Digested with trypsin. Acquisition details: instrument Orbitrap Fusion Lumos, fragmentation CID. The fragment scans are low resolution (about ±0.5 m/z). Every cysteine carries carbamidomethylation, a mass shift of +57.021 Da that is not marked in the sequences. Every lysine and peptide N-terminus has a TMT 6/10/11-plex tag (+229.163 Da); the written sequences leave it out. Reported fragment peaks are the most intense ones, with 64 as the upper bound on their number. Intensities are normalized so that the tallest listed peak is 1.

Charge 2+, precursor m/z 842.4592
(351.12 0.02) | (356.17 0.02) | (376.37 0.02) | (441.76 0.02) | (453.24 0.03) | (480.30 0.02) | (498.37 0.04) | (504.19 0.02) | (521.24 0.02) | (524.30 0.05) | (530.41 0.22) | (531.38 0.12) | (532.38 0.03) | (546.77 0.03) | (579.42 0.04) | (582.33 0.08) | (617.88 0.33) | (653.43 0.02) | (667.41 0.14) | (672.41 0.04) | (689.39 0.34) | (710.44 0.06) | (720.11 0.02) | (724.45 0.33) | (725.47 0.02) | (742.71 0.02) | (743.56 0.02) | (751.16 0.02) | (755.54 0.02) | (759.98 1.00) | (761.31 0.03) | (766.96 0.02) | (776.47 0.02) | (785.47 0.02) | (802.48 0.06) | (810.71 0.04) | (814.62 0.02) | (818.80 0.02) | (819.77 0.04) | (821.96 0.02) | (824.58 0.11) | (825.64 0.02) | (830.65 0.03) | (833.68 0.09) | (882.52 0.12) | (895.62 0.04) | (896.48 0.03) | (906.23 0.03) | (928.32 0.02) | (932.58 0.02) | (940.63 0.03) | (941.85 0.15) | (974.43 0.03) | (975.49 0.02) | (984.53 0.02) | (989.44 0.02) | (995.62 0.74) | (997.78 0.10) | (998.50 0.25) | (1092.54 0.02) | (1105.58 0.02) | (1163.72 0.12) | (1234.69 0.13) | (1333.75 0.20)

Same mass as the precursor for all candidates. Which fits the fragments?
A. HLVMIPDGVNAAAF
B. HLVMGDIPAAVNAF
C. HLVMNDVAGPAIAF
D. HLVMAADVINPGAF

HLVMGDIPAAVNAF, labeled B. Match counts for b and y ions: 10 for A, 23 for B, 9 for C and 8 for D.

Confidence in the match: 0.99
Matched peaks: 351.12 y3, 579.42 b3, 582.33 b9(2+), 617.88 b10(2+), 667.41 b11(2+), 672.41 y7-NH3, 689.39 y7, 710.44 b4, 724.45 b12(2+), 759.98 b13(2+), 785.47 y8-NH3, 802.48 y8, 833.68 parent-H2O(2+), 882.52 b6, 974.43 y10, 975.49 y10+i, 995.62 b7, 1163.72 b9, 1234.69 b10, 1333.75 b11